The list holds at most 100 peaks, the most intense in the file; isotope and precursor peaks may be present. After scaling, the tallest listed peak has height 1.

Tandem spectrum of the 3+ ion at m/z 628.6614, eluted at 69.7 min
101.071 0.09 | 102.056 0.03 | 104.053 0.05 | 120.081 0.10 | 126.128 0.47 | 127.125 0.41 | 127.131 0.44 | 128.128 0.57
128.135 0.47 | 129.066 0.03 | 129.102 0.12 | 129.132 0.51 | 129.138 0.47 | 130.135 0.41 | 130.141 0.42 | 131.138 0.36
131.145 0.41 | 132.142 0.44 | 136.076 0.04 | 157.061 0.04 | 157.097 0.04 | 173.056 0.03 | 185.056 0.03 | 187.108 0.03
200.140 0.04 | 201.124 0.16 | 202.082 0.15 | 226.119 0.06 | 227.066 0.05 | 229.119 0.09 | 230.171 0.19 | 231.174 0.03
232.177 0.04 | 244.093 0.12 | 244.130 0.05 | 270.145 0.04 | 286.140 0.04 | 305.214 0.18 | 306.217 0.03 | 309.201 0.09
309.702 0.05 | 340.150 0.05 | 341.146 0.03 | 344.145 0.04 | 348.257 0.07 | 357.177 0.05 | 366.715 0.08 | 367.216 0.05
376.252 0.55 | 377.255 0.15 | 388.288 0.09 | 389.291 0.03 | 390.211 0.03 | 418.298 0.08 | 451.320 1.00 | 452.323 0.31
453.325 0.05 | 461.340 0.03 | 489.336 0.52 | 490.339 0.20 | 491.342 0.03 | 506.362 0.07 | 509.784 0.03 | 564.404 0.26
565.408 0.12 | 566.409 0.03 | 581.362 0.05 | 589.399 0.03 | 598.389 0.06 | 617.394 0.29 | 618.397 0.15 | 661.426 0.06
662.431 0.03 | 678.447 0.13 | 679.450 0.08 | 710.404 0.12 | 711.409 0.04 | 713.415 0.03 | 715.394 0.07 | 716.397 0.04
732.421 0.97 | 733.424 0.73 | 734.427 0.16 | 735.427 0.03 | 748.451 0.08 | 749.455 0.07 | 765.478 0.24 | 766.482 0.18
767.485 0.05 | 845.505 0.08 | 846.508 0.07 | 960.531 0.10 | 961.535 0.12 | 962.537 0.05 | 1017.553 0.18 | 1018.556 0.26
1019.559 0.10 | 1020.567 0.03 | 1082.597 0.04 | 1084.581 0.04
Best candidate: [TMTpro]-LYEMSNEDFK[TMTpro]
Posterior probability: 99%
Alternatives: none
Modified residues: a TMTpro tag on the N-terminus and a TMTpro tag on K10
Formula: C72[13C]14H132N14[15N]4O26S
Calculated mass: 1882.9632 Da
Precursor mass error: -0.4 ppm
Backbone bonds with an ion: 6 of 9
Precursor neutral mass: 1882.962 Da
What each peak is: 451.320: y1 +K[TMTpro], 598.389: y2 +F, 713.415: y3 +D, 418.298: b1 +[TMTpro]-L, 581.362: b2 +Y, 710.404: b3 +E, 102.056: imm(E), 104.053: imm(M), 120.081: imm(F), 136.076: imm(Y), 305.214: whole tag, 126.128: reporter, 127.125: reporter, 127.131: reporter, 128.128: reporter, 128.135: reporter, 129.132: reporter, 129.138: reporter, 130.135: reporter, 130.141: reporter, 131.138: reporter, 131.145: reporter, 132.142: reporter, 306.217: whole tag isotope, 452.323: y1 isotope, 453.325: y1 2nd isotope, 711.409: b3 isotope
Probably mixed in: [TMTpro]-ALQDIDGVSNLK[TMTpro], 3+, precursor 627.70. Ions: 489.336: b2, 564.404: y2, 617.394: b3, 678.447: y3, 732.421: b4, 765.478: y4, 845.505: b5, 960.531: b6, 1017.553: b7

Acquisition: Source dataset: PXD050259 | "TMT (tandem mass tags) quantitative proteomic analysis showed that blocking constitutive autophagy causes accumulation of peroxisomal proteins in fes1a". This one is from Arabidopsis thaliana. Conditions of this sample: material: seedlings; medium: MS solid medium. Proteins were cut into peptides with trypsin. Fragmentation by HCD; spectra measured on Q Exactive HF.